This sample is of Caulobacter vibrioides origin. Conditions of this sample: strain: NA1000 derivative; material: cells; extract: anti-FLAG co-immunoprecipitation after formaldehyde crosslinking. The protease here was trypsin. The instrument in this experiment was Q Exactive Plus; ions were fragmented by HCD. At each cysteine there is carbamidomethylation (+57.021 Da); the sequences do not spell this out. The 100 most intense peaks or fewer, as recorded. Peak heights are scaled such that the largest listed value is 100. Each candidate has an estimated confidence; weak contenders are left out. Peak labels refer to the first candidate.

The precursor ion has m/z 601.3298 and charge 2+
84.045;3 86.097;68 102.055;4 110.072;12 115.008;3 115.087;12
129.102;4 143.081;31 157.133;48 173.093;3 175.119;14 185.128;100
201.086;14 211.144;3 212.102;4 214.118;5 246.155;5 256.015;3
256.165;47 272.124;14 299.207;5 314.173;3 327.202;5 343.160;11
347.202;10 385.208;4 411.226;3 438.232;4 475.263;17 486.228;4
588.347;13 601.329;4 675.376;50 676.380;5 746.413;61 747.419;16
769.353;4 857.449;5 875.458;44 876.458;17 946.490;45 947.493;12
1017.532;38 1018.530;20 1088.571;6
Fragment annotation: 175.119 (y1); 246.155 (y2); 347.202 (y3); 475.263 (y4); 588.347 (y5); 675.376 (y6); 746.413 (y7); 875.458 (y8); 438.232 (y8++); 946.490 (y9); 1017.532 (y10); 1088.571 (y11); 185.128 (b2); 256.165 (b3); 327.202 (b4); 857.449 (y8-H2O); 157.133 (a2); 299.207 (a4); 601.329 (p++); 115.087 (int. AA-CO); 143.081 (int. AA); 173.093 (int. TA); 201.086 (int. AE); 214.118 (int. AAA); 272.124 (int. AAE); 343.160 (int. AAAE); 84.045 (imm(E-H2O)); 86.097 (imm(L/I)); 102.055 (imm(E)); 676.380 (y6 13C); 747.419 (y7 13C); 876.458 (y8 13C); 947.493 (y9 13C); 1018.530 (y10 13C)
Proposed peptide: LAAAEASIQTAR - 99%
Monoisotopic mass: 1200.6463 Da
Precursor mass error: -1.0 ppm
Share of listed intensity explained: 94%
Neutral mass: 1200.645 Da
Residues whose order the peaks leave open: none